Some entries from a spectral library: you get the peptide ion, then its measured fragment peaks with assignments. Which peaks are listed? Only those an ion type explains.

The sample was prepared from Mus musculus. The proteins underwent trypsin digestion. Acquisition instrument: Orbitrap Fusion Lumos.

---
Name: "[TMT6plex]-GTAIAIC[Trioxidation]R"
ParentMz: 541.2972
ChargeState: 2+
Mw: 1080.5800
msms:
  112.09: 15  # imm R-NH3
  158.09: 26  # y1-NH3
  175.12: 999  # y1
  230.17: 83  # intact tag
  287.19: 30  # b1
  326.11: 632  # y2
  360.24: 26  # a2
  388.24: 97  # b2
  431.28: 85  # a3
  439.20: 134  # y3
  441.27: 17  # b3-H2O
  459.28: 427  # b3
  510.23: 124  # y4
  544.37: 169  # a4
  572.36: 537  # b4
  615.40: 62  # a5
  623.32: 21  # y5
  643.40: 700  # b5
  728.49: 51  # a6
  756.48: 297  # b6
P(correct): 0.90

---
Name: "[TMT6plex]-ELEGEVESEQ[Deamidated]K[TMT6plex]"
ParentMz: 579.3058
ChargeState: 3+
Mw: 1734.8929
msms:
  102.05: 104  # imm E
  187.07: 45  # internal-EG
  189.09: 59  # internal-ES-CO
  199.07: 46  # internal-ES-H2O
  217.08: 55  # internal-ES
  229.12: 41  # internal-EV
  230.17: 112  # intact tag
  359.21: 68  # b1
  376.28: 318  # y1
  472.30: 86  # b2
  487.31: 72  # y2-H2O
  505.32: 436  # y2
  573.34: 21  # a3
  601.34: 183  # b3
  616.35: 50  # y3-H2O
  634.36: 164  # y3
  658.36: 196  # b4
  703.38: 38  # y4-H2O
  721.39: 343  # y4
  759.41: 175  # a5
  787.40: 999  # b5
  832.42: 81  # y5-H2O
  850.44: 138  # y5
  858.48: 48  # a6
  886.47: 264  # b6
  987.52: 21  # a7
  1015.51: 115  # b7
  1084.54: 36  # b8-H2O
P(correct): 0.99

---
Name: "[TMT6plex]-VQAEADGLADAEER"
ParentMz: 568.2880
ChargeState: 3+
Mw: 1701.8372
msms:
  102.05: 101  # imm E
  159.08: 43  # internal-AD-CO
  175.12: 182  # y1
  187.07: 98  # internal-AD
  201.09: 72  # internal-AE
  230.17: 129  # intact tag
  244.09: 56  # internal-ADG
  287.14: 59  # y2-NH3
  301.24: 72  # a1
  304.16: 287  # y2
  329.24: 184  # b1
  433.20: 63  # y3
  457.30: 472  # b2
  500.34: 85  # a3
  504.24: 595  # y4
  511.31: 57  # b3-NH3
  528.33: 505  # b3
  619.27: 587  # y5
  629.38: 86  # a4
  657.38: 733  # b4
  690.31: 999  # y6
  728.41: 180  # b5
  803.39: 88  # y7
  843.44: 259  # b6
  860.41: 205  # y8
  882.45: 44  # b7-H2O
  900.46: 915  # b7
  975.44: 123  # y9
  1046.47: 63  # y10
P(correct): 0.99

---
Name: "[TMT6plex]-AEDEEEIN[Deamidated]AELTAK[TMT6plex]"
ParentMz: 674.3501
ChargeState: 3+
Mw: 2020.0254
msms:
  102.05: 101  # imm E
  159.08: 58  # internal-N[Deamidated]A-CO
  187.07: 54  # internal-N[Deamidated]A
  197.13: 39  # internal-LT-H2O
  201.09: 56  # internal-AE
  215.14: 51  # internal-LT
  229.12: 110  # internal-IN[Deamidated]
  230.17: 157  # intact tag
  241.08: 35  # internal-EE-H2O
  259.09: 43  # internal-EE
  316.11: 58  # internal-N[Deamidated]AE
  376.28: 428  # y1
  430.25: 40  # b2
  447.31: 511  # y2
  530.35: 38  # y3-H2O
  545.28: 153  # b3
  548.36: 750  # y3
  643.43: 49  # y4-H2O
  661.45: 278  # y4
  775.37: 39  # a5
  790.49: 111  # y5
  803.36: 461  # b5
  861.52: 47  # y6
  904.41: 84  # a6
  914.39: 60  # b6-H2O
  932.40: 999  # b6
  958.54: 35  # y7-H2O
  976.55: 69  # y7
  1045.49: 178  # b7
  1160.52: 230  # b8
  1231.55: 81  # b9
  1360.60: 98  # b10
P(correct): 0.99